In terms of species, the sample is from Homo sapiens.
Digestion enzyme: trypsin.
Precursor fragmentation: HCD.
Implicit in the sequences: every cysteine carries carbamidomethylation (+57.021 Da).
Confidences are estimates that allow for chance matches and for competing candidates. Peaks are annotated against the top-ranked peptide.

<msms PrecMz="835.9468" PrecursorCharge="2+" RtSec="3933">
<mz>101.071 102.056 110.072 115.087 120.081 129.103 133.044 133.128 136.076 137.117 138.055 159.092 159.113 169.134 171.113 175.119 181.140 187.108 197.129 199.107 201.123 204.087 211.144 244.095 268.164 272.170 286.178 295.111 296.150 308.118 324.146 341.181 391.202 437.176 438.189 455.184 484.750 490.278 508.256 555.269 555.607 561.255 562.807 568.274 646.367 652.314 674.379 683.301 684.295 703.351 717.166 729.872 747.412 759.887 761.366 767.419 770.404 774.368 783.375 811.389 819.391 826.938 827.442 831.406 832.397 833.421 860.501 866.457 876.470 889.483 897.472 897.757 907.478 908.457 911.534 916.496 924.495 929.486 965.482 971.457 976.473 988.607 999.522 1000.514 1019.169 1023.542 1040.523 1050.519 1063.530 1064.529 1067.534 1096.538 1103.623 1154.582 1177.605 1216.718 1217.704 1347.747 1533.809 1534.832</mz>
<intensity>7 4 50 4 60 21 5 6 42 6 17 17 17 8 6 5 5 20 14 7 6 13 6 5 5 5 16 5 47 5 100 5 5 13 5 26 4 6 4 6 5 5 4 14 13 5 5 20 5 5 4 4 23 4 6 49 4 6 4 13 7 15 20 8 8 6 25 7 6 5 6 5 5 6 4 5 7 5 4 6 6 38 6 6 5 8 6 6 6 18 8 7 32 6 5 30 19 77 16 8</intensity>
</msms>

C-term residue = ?
Arginine [R].

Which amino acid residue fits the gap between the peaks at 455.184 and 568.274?
Gap of 113.090 observed, consistent with residue mass 113.084 for leucine or isoleucine (L/I).

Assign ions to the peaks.
175.119 (y1 +R); 272.170 (y2 +P); 490.278 (y4 +FA); 646.367 (y6 +GV); 747.412 (y7 +T); 860.501 (y8 +L); 988.607 (y9 +K); 1103.623 (y10 +D); 1216.718 (y11 +L); 1347.747 (y12 +M); 674.379 (y12(2+)); 1533.809 (y13 +W); 767.419 (y13(2+)); 324.146 (b2 +HW); 455.184 (b3 +M); 568.274 (b4 +L); 683.301 (b5 +D); 811.389 (b6 +K); 437.176 (b3-H2O); 1064.529 (b9-H2O); 296.150 (a2); 826.938 (parent-H2O(2+)); 827.442 (parent-NH3(2+)); 110.072 (imm. H); 120.081 (imm. F); 159.092 (imm. W)

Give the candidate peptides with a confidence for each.
HWMLDKLTGVFAPR (secure)

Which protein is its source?
Small ribosomal subunit protein eS4, X isoform (RPS4X, P62701), residues 17 to 30; the same sequence is also encoded elsewhere (other genes: 2).

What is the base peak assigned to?
m/z 324.146 corresponds to b2, i.e. the first 2 residues (HW), charge 1+.

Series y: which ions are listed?
y1, y2, y4, y6, y7, y8, y9, y10, y11, y12 and y13.

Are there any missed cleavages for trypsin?
The count is 1, after K6.